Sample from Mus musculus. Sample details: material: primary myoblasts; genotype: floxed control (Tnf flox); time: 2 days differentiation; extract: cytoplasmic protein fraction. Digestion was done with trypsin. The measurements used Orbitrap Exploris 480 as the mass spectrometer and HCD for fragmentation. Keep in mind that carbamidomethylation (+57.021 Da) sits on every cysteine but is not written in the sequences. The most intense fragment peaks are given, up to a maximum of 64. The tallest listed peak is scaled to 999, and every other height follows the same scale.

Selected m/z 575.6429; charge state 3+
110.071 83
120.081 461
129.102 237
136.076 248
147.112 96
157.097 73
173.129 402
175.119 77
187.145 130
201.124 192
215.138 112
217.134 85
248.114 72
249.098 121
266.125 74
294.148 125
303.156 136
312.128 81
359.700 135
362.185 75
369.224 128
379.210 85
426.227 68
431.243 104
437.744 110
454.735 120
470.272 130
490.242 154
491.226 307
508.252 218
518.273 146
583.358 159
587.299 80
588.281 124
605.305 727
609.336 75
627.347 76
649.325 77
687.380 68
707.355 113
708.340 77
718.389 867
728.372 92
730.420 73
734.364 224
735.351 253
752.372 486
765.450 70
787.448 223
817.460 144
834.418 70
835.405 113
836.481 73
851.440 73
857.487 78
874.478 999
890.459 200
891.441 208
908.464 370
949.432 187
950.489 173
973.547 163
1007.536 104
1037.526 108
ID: QHLEPFVGVLSSHFK
ID confidence: high
Modified residues: none
Chemical formula: C81H121N21O21
Calculated mass: 1723.9046 Da
Error: +1.3 ppm
Explained intensity: 72%
Cleavages seen: 11 of 14
Protein's organism: Mus musculus
Measured neutral mass: 1723.907 Da
Marked peaks: 147.112 is y1, 431.243 is y3, 518.273 is y4, 718.389 is y6, 359.700 is y6(2+), 817.460 is y7, 874.478 is y8, 437.744 is y8(2+), 973.547 is y9, 609.336 is y11(2+), 266.125 is b2, 379.210 is b3, 508.252 is b4, 605.305 is b5, 303.156 is b5(2+), 752.372 is b6, 851.440 is b7, 426.227 is b7(2+), 908.464 is b8, 454.735 is b8(2+), 1007.536 is b9, 129.102 is y1-H2O, 248.114 is b2-H2O, 249.098 is b2-NH3, 362.185 is b3-NH3, 490.242 is b4-H2O, 491.226 is b4-NH3, 587.299 is b5-H2O, 588.281 is b5-NH3, 294.148 is b5-H2O(2+), 734.364 is b6-H2O, 735.351 is b6-NH3, 834.418 is b7-NH3, 890.459 is b8-H2O, 891.441 is b8-NH3, 157.097 is int. VG, 312.128 is int. SSH, 110.071 is imm H, 120.081 is imm F
Likely co-fragmented peptide: LSYGFLTPPR/2 at m/z 575.82, with 175.119 is y1, 201.124 is b2, 369.224 is y3, 470.272 is y4, 583.358 is y5, 787.448 is y7